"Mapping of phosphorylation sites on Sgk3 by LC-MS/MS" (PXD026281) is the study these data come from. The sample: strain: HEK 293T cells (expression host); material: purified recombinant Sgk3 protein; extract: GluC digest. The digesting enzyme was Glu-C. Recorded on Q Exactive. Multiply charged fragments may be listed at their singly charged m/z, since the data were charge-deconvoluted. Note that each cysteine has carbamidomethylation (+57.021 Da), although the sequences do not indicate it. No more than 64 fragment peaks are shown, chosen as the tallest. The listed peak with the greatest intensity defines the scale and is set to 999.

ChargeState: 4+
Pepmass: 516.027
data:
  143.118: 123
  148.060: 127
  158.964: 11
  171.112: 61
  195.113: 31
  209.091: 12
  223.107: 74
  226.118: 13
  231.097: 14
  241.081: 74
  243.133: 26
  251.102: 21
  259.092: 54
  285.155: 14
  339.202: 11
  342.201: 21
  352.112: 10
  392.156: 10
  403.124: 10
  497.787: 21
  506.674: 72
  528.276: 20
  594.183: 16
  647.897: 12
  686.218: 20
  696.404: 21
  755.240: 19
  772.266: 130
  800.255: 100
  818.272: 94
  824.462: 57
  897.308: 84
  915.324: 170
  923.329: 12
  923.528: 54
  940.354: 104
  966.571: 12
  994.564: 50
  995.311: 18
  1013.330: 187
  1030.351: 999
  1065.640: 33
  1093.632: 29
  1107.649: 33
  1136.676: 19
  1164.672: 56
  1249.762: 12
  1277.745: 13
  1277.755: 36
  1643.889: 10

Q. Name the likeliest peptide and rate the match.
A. AVNKDKPLGAVALKSYEEE (almost certain)

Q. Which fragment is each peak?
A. 143.118 a2, 148.060 y1, 171.112 b2, 259.092 y2-H2O, 285.155 b3, 497.787 b10 2+, 528.276 b5, 923.528 b9, 966.571 a10, 994.564 b10, 1065.640 a11, 1093.632 b11, 1136.676 a12, 1164.672 b12, 1249.762 a13, 1277.755 b13

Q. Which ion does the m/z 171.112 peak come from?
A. m/z 171.112 is identified as b2, representing the first 2 residues (AV), charge 1+.

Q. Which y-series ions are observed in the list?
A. y1.

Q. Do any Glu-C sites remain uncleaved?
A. Total missed: 2 (after E17 and E18).